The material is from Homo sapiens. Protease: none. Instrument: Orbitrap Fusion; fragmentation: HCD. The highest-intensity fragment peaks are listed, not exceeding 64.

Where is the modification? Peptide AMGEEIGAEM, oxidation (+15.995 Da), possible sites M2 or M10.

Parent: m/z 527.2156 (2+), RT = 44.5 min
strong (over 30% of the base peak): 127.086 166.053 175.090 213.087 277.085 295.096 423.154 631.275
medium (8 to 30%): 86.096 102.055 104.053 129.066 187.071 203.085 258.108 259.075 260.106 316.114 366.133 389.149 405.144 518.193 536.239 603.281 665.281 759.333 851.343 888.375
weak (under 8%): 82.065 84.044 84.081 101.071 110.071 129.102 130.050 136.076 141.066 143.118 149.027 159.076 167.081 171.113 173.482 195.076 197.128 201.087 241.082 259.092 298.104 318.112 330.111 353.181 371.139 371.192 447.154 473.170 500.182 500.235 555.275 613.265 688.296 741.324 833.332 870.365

A modification at M10 accounts for y1 at 166.053, y2 at 295.096 and y4 at 423.154, whereas one at M2 does not. With the modification at M10, the peptide reads AMGEEIGAEM[+15.9949].

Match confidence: high
Peak annotations:
immonium E-H2O: 84.044
immonium L/I: 86.096
internal GA-CO: 101.071
immonium E: 102.055
immonium M: 104.053
internal GA: 129.066
internal IG-CO: 143.118
internal GE-CO: 159.076
y1: 166.053
internal IG: 171.113
a2: 175.090
internal GE: 187.071
internal AE: 201.087
b2: 203.085
internal EE-H2O: 241.082
internal GAE: 258.108
internal EE: 259.092
b3: 260.106
y2-H2O: 277.085
y2: 295.096
internal GEE-H2O: 298.104
internal GEE: 316.114
internal MGE: 318.112
y3: 366.133
b4-H2O: 371.139
internal EIGA: 371.192
b4: 389.149
y4-H2O: 405.144
y4: 423.154
internal MGEE: 447.154
b5-H2O: 500.182
b5: 518.193
y5: 536.239
a6: 603.281
b6-H2O: 613.265
b6: 631.275
y6: 665.281
b7: 688.296
b8-H2O: 741.324
b8: 759.333
y8-H2O: 833.332
y8: 851.343
b9-H2O: 870.365
b9: 888.375